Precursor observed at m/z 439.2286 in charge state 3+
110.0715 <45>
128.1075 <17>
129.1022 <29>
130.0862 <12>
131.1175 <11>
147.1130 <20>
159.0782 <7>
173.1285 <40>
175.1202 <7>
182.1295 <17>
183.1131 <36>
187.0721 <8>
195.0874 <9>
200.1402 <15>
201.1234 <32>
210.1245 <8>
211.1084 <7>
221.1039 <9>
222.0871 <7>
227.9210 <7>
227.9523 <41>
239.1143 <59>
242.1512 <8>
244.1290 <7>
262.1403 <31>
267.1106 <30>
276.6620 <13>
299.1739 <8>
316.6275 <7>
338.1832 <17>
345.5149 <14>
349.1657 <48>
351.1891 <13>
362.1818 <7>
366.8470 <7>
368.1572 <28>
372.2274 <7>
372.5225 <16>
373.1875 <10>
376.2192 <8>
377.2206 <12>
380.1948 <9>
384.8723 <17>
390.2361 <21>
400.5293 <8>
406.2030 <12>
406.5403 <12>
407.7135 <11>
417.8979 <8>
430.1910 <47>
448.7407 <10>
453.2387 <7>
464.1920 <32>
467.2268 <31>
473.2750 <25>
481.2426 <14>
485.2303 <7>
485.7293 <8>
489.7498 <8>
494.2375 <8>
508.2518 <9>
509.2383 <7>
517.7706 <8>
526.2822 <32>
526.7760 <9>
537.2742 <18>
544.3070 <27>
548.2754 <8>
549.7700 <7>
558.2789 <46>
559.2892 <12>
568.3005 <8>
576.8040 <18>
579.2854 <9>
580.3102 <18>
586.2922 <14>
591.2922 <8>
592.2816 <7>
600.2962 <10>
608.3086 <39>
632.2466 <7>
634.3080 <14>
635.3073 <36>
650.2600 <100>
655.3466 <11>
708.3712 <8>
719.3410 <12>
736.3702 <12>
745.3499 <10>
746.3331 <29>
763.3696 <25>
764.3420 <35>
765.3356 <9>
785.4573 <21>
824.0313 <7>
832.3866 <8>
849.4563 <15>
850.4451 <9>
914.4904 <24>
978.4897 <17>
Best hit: VTHELQAM(ox)KDK (confidence 0.99)
Elemental formula: C55H94N16O19S
Calculated mass: 1314.6602 Da
Explained intensity: 45%
Bonds covered: 10 of 10
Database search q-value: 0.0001
Residues whose order the peaks leave open: none
Annotated peaks:
| m/z | ion |
|---|---|
| 147.11 | y1 |
| 262.14 | y2 |
| 390.24 | y3 |
| 537.27 | y4 |
| 608.31 | y5 |
| 736.37 | y6 |
| 849.46 | y7 |
| 978.49 | y8 |
| 489.75 | y8^2 |
| 558.28 | y9^2 |
| 372.52 | y9^3 |
| 406.20 | y10^3 |
| 201.12 | b2 |
| 338.18 | b3 |
| 467.23 | b4 |
| 580.31 | b5 |
| 708.37 | b6 |
| 129.10 | y1-H2O |
| 130.09 | y1-NH3 |
| 244.13 | y2-H2O |
| 372.23 | y3-H2O |
| 473.28 | y4-CH4SO |
| 544.31 | y5-CH4SO |
| 719.34 | y6-NH3 |
| 785.46 | y7-CH4SO |
| 914.49 | y8-CH4SO |
| 481.24 | y8-NH3^2 |
| 526.28 | y9-CH4SO^2 |
| 549.77 | y9-NH3^2 |
| 600.30 | y10-NH3^2 |
| 183.11 | b2-H2O |
| 173.13 | a2 |
| 417.90 | precursor-CH4SO^3 |
| 362.18 | int HEL-H2O |
| 368.16 | int THE |
| 380.19 | int HEL |
| 508.25 | int HELQ |
| 110.07 | imm. H |
| 406.54 | y10^3 13C |

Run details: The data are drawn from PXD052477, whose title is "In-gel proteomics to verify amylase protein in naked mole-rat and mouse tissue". Organisms in this study: Mus musculus and Heterocephalus glaber. Conditions of this sample: extract: in-gel tryptic digest. Digestion was done with trypsin. The instrument in this experiment was Orbitrap Exploris 480; ions were fragmented by HCD.